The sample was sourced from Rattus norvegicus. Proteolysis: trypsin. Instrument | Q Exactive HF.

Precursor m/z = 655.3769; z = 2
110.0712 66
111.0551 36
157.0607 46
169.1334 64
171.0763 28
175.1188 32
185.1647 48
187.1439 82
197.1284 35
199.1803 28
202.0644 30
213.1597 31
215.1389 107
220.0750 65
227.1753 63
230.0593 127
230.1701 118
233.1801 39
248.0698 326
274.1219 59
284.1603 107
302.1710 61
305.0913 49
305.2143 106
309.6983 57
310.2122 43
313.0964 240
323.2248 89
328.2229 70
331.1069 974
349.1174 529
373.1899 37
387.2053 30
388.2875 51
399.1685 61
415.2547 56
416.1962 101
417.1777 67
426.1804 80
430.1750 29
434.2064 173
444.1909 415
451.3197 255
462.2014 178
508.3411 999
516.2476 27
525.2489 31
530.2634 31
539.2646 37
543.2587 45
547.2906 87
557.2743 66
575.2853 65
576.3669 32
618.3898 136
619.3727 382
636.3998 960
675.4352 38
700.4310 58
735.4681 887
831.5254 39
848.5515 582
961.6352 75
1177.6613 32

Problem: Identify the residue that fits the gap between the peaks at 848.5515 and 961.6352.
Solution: The gap amounts to 113.0837; the matching residue is leucine or isoleucine (L/I) at residue mass 113.0841.

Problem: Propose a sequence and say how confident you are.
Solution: C[Carbamidomethyl]STILVQGK[TMTpro]
Confidence in the match: high, 99%

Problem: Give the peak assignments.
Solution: 508.3411: y2 | 331.1069: b3-H2O | 636.3998: y3 | 735.4681: y4 | 848.5515: y5 | 349.1174: b3 | 444.1909: b4-H2O | 619.3727: y3-NH3 | 248.0698: b2 | 451.3197: y1 | 462.2014: b4 | 434.2064: a4 | 618.3898: y3-H2O | 230.0593: b2-H2O | 284.1603: internal STI-H2O | 215.1389: internal TI | 305.2143: cleaved tag | 547.2906: a5 | 187.1439: internal TI-CO | 961.6352: y6 | 328.2229: internal TIL | 557.2743: b5-H2O | 220.0750: a2 | 575.2853: b5 | 227.1753: internal IL | 302.1710: internal STI | 415.2547: internal STIL | 185.1647: internal LV-CO | 310.2122: internal TIL-H2O | 831.5254: y5-NH3 | 197.1284: internal TI-H2O | 213.1597: internal LV | 199.1803: internal IL-CO

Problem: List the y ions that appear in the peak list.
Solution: y1, y2, y3, y4, y5 and y6.

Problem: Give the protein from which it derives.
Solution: Sodium/potassium-transporting ATPase subunit alpha-2 (Atp1a2, P06686), residues 515 to 523.